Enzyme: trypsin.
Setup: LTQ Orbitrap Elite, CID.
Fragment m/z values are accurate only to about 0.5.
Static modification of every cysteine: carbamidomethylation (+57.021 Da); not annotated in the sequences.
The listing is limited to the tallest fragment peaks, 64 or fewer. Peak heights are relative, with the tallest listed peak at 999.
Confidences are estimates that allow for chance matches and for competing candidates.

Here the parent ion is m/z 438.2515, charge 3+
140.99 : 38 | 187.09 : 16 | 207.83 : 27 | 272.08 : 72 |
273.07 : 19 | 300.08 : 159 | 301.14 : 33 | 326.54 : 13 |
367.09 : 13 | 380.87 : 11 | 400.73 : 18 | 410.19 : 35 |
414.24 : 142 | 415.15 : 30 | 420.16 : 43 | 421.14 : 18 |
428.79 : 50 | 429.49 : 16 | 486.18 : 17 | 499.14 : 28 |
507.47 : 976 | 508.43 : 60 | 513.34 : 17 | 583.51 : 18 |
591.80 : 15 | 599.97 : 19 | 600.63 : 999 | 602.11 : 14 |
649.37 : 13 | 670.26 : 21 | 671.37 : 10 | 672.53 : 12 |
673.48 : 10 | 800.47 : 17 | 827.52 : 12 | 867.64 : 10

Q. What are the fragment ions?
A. 207.83: y4++, 300.08: b2, 414.24: y4, 415.15: y4 isotope, 507.47: y9++, 513.34: y5, 600.63: y10++, 827.52: y8

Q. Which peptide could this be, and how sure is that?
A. IWWGEKVPAVK
Confidence: secure, 99%
Also possible: none